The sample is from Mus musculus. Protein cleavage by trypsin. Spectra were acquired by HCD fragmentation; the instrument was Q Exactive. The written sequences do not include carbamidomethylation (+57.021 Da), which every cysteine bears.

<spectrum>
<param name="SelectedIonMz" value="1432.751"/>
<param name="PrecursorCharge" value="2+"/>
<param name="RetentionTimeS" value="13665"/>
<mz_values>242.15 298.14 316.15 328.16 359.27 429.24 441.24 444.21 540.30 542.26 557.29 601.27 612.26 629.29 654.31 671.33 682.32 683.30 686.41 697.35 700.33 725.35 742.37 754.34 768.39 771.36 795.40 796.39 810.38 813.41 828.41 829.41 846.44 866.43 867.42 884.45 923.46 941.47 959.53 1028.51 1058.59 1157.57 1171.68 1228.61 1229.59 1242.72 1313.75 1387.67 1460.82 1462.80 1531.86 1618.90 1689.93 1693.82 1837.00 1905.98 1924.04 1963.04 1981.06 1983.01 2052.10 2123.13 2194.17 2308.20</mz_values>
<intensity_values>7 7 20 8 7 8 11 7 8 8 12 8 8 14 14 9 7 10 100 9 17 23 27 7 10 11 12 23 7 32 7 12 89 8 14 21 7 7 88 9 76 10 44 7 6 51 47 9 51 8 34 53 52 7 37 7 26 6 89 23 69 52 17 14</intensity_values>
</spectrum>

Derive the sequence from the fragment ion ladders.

Precursor neutral mass is 2863.487 Da (m/z 1432.751, charge state 2+).

y series (read from the C-terminus; start 19.018, water plus a proton):
y 359.27: +340.25 = unidentified residues
y 686.41: +327.14 = unidentified residues
y 846.44: +160.03 = C(+57.02)
y 959.53: +113.09 = L/I
y 1058.59: +99.06 = V
y 1171.68: +113.09 = L/I
y 1242.72: +71.04 = A
y 1313.75: +71.03 = A
y 1460.82: +147.07 = F
y 1531.86: +71.04 = A
y 1618.90: +87.04 = S
y 1689.93: +71.03 = A
y 1837.00: +147.07 = F
y 1924.04: +87.04 = S
y 1981.06: +57.02 = G
y 2052.10: +71.04 = A
y 2123.13: +71.03 = A
y 2194.17: +71.04 = A
y 2308.20: +114.03 = N
The whole peptide (MH+) lies 556.29 above the last y ion, matching unidentified residues

b ions in order from the N-terminus, measured from a proton (1.007):
b 316.15: +315.14 = unidentified residues
b 429.24: +113.09 = L/I
b 557.29: +128.05 = Q
b 671.33: +114.04 = N
b 742.37: +71.04 = A
b 813.41: +71.04 = A
b 884.45: +71.04 = A
b 941.47: +57.02 = G
b 1028.51: +87.04 = S
b 1693.82: +665.31 = unidentified residues
b 1905.98: +212.16 = a gap, perhaps L/I + V

That gives <gap 315.14>LQNAAAGSFASAFAALVLC<gap 327.14><gap 340.25>; these steps do not settle the rest. I and L are not distinguished.

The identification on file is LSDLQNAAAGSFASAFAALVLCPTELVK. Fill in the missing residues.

The gap of 315.14 is LSD, calculated 315.143.
The gap of 327.14 is PTE, calculated 327.143.
The gap of 340.25 is LVK, calculated 340.247.
The peptide's calculated mass is 2863.479 Da.

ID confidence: very strong
Annotated peaks:
242.15,internal-LQ
298.14,b3-H2O
316.15,b3
359.27,y3
429.24,b4
441.24,internal-PTEL
444.21,internal-SDLQ
557.29,b5
654.31,b6-NH3
671.33,b6
686.41,y6
725.35,b7-NH3
742.37,b7
795.40,b8-H2O
796.39,b8-NH3
813.41,b8
829.41,y7-NH3
846.44,y7
866.43,b9-H2O
867.42,b9-NH3
884.45,b9
923.46,b10-H2O
941.47,b10
959.53,y8
1028.51,b11
1058.59,y9
1157.57,b12-H2O
1171.68,y10
1228.61,b13-H2O
1229.59,b13-NH3
1242.72,y11
1313.75,y12
1460.82,y13
1531.86,y14
1618.90,y15
1689.93,y16
1693.82,b18
1837.00,y17
1905.98,b20
1924.04,y18
1963.04,y19-H2O
1981.06,y19
2052.10,y20
2123.13,y21
2194.17,y22
2308.20,y23